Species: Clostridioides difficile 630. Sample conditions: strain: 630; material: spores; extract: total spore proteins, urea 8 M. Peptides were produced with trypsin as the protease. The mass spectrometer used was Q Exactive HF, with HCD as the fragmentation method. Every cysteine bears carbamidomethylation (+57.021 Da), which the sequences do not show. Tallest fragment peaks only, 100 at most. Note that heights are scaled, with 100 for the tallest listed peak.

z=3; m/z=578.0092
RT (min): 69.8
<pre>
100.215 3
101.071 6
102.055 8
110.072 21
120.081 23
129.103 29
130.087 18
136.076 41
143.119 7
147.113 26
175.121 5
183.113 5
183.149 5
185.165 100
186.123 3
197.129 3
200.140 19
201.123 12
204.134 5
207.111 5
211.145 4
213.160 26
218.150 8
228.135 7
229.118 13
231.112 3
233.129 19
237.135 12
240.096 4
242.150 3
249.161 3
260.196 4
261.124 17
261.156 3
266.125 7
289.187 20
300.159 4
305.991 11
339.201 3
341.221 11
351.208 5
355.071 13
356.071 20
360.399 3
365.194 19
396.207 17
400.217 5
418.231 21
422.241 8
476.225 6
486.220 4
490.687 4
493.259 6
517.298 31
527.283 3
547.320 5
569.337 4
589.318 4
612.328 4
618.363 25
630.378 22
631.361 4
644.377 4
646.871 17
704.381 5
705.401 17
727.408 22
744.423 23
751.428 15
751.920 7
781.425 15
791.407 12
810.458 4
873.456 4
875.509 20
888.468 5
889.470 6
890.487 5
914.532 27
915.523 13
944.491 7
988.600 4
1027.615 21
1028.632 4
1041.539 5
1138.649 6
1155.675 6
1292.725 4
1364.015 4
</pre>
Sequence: LVQVHQIGLNIVEAAK
P(correct): 0.99
Formula: C78H134N22O22 | Calculated monoisotopic mass: 1731.0043 Da | Share of listed intensity explained: 59% | Bond coverage: 14 of 15 | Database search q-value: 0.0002 | From protein: NADPH-dependent FMN reductase (CD630_36370, Q181N8) | Residues: 189-204 | Order not fixed by the main ion series: L1-V2
Fragment ions:
m/z 101.071: imm(Q)
m/z 102.055: imm(E)
m/z 110.072: imm(H)
m/z 129.103: y1-H2O
m/z 130.087: y1-NH3
m/z 147.113: y1
m/z 185.165: a2
m/z 200.140: y2-H2O
m/z 201.123: y2-NH3
m/z 213.160: b2
m/z 218.150: y2
m/z 228.135: internal VQ
m/z 229.118: internal VE
m/z 237.135: internal VH
m/z 242.150: internal QI
m/z 266.125: internal HQ
m/z 289.187: y3
m/z 341.221: b3
m/z 365.194: internal QVH
m/z 400.217: y4-H2O
m/z 418.231: y4
m/z 517.298: y5
m/z 569.337: y11-H2O++
m/z 630.378: y6
m/z 646.871: y12++
m/z 705.401: b6
m/z 744.423: y7
m/z 751.428: y14-H2O++
m/z 751.920: y14-NH3++
m/z 875.509: b8
m/z 914.532: y9
m/z 988.600: b9
m/z 1027.615: y10
m/z 1138.649: y11-NH3
m/z 1155.675: y11
m/z 1292.725: y12